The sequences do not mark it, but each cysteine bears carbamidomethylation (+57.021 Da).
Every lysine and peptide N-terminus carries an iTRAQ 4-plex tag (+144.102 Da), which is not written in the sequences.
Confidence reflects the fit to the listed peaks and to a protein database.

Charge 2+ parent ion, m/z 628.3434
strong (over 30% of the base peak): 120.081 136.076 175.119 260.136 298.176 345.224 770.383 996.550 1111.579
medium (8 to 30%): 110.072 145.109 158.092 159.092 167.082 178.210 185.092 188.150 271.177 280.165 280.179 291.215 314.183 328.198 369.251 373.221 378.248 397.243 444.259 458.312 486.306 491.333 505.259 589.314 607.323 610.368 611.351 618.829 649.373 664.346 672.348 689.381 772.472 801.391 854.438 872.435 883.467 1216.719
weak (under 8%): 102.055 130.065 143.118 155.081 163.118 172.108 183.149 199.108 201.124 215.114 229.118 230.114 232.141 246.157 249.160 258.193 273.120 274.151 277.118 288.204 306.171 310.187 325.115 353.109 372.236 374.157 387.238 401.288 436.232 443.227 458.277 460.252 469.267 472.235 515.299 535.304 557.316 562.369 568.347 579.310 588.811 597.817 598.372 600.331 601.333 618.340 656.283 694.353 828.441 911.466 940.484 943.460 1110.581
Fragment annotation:
175.119 → y1 +R
288.204 → y2 +L
345.224 → y3 +G
460.252 → y4 +D
607.323 → y5 +F
770.383 → y6 +Y
883.467 → y7 +L
996.550 → y8 +L
260.136 → b1 +D
373.221 → b2 +L
486.306 → b3 +L
649.373 → b4 +Y
911.466 → b6 +FD
158.092 → y1-NH3
271.177 → y2-NH3
328.198 → y3-NH3
443.227 → y4-NH3
589.314 → y5-H2O
232.141 → a1
458.312 → a3
120.081 → imm. F
136.076 → imm. Y
145.109 → cleaved tag
Likeliest peptide: DLLYFDGLR, probability 99%
Chemical formula: C56[13C]3H90N13[15N]O16 | Calculated mass: 1254.6730 Da | Share of listed intensity explained: 46% | Backbone bonds with an ion: 8 of 8 | Source protein: Plakophilin-3 (Pkp3, Q9QY23) | Residues: 738-746 | Residues whose order the peaks leave open: none

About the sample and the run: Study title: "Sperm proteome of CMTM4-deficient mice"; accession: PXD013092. The specimen is from Mus musculus. Sample details: material: sperm; itraq mix: Cmtm4 knockout and wild type. Proteins were digested with trypsin. Instrument | Q Exactive.